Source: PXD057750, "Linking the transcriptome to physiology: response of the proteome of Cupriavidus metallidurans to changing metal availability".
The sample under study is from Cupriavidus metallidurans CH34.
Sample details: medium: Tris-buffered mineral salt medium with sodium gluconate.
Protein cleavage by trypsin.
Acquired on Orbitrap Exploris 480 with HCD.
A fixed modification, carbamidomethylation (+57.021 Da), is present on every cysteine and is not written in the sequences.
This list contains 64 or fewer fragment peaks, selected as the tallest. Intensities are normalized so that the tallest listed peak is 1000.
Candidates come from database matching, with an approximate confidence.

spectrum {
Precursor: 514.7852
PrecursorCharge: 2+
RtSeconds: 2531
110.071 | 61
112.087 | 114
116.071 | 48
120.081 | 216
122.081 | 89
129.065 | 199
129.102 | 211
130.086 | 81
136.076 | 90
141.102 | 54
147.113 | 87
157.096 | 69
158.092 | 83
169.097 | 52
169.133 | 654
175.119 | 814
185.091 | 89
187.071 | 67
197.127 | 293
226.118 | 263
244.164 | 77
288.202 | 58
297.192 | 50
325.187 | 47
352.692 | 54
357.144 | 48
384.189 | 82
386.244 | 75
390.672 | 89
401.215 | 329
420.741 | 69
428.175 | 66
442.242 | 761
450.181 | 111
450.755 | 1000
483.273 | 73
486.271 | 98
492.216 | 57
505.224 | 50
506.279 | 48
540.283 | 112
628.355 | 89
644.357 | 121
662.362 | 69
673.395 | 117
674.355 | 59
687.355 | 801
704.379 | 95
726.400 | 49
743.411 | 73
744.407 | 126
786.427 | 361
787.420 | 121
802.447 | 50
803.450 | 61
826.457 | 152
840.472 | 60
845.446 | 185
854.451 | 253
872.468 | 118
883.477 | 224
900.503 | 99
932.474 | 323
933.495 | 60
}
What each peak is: {"y7 2+": 450.755, "y1": 175.119, "y5-NH3": 687.355, "y7-NH3 2+": 442.242, "int(PV-CO)": 169.133, "y6-NH3": 786.427, "y3": 401.215, "int(PV)": 197.127, "b3": 226.118, "b8": 854.451, "y7-NH3": 883.477, "immonium F": 120.081, "b2": 129.065, "a8": 826.457, "immonium R-NH3": 112.087, "y4-NH3": 540.283, "y7": 900.503, "y8 2+": 486.271, "y5": 704.379, "b6": 628.355, "y1-NH3": 158.092, "y3-NH3": 384.189, "y6": 803.450, "y5 2+": 352.692, "int(AP-CO)": 141.102, "int(AP)": 169.097, "a4": 297.192, "b4": 325.187}
Putative peptide: GAPVFRPER
Probability: 0.99
Lower-ranked matches: none close
PTMs: none; Intensity explained: 70%; Cleavages seen: 6 of 8; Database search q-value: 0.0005; From protein: Bifunctional chorismate mutase/prephenate dehydratase (pheA, Q1LQH4); Species: Cupriavidus metallidurans; Cleavage: one end was not made by the enzyme